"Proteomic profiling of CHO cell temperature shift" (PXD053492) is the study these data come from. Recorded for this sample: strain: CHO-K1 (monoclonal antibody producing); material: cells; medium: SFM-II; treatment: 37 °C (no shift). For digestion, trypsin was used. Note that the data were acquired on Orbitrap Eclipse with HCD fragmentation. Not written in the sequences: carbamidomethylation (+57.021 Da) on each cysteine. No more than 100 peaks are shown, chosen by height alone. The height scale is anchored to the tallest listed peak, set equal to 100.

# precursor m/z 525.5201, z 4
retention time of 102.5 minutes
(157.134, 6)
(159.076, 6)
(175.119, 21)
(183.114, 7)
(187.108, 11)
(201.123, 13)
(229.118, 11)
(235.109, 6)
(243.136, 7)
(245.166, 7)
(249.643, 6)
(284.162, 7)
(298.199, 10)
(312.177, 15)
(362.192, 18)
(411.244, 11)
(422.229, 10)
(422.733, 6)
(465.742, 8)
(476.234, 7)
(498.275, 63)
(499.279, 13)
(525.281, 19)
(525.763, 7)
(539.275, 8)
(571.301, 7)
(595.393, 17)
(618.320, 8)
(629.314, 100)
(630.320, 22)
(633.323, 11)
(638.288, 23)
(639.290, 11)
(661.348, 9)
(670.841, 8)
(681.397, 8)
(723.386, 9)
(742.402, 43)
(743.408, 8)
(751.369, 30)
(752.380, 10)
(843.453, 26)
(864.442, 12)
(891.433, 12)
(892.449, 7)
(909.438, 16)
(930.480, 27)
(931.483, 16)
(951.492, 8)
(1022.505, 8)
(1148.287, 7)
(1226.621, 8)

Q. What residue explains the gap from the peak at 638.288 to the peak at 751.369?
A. The interval measures 113.081 and matches leucine or isoleucine (L/I), residue mass 113.084.

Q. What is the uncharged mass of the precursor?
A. That works out to 2098.051 Da: (m/z − 1.00728) × 4.

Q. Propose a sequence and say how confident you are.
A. LDNTHGIISAFSTIMSVHR
Estimated confidence: 99%

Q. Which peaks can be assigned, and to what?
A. 159.076 [internal-SA], 175.119 [y1], 187.108 [internal-SV], 201.123 [a2], 229.118 [b2], 235.109 [internal-FS], 249.643 [y4^2], 312.177 [y2], 411.244 [y3], 422.229 [y7^2], 422.733 [y7^2 isotope], 465.742 [y8^2], 498.275 [y4], 499.279 [y4 isotope], 539.275 [y9^2], 618.320 [y11^2], 629.314 [y5], 630.320 [y5 isotope], 638.288 [b6], 639.290 [b6 isotope], 670.841 [b13-NH3^2], 742.402 [y6], 743.408 [y6 isotope], 751.369 [b7], 843.453 [y7], 864.442 [b8], 930.480 [y8], 931.483 [y8 isotope], 951.492 [b9], 1022.505 [b10]

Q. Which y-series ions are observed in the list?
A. y1, y2, y3, y4, y5, y6, y7, y8, y9 and y11.